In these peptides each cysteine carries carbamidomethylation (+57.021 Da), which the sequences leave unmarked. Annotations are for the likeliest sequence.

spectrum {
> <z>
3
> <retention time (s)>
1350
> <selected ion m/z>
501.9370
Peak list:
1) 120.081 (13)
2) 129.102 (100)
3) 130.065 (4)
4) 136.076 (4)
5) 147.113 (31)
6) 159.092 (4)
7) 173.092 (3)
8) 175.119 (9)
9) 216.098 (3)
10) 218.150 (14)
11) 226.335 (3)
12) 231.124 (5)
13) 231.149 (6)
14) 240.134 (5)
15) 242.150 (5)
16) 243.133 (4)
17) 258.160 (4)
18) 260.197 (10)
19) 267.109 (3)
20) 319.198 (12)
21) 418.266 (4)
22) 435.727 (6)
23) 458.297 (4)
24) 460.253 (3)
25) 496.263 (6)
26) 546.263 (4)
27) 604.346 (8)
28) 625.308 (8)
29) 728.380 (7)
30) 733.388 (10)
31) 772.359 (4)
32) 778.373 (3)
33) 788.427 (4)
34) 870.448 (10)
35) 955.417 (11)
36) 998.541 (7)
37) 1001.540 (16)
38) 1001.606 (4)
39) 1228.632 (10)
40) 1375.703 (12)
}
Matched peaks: 120.08: imm(F) | 129.10: y1-H2O+ | 147.11: y1+ | 159.09: imm(W) | 218.15: y2+ | 258.16: b2-H2O+ | 319.20: y3+ | 418.27: y4+ | 435.73: y7++ | 496.26: precursor-NH3+++ | 604.35: y5+ | 733.39: y6+ | 870.45: y7+ | 998.54: y8+ | 1228.63: y10+ | 1375.70: y11+
Interpretation: KFTEKHEWVTAK
Probability: 99%
PTMs: none; Elemental formula: C70H106N18O19; Theoretical neutral mass: 1502.7882 Da; Precursor mass error: +0.7 ppm; Explained intensity: 65%; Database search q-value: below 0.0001; Precursor neutral mass: 1502.789 Da; Stretches of unproven order: T3-E4

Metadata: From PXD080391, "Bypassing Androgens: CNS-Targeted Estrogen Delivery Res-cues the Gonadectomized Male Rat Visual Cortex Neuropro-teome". Organism: Rattus norvegicus. Visual cortex homogenized in 8 M urea, reduced, alkylated, trypsin digested, C18 cleanup; nanoLC on PepMap Neo C18 with Orbitrap Exploris 480, positive mode, DDA (90 min gradient) and DIA (60 min, variable 8 m/z windows). Recorded for this sample: strain: Brown Norway; material: visual cortex. Digestion: trypsin. The instrument used was Orbitrap Exploris 480.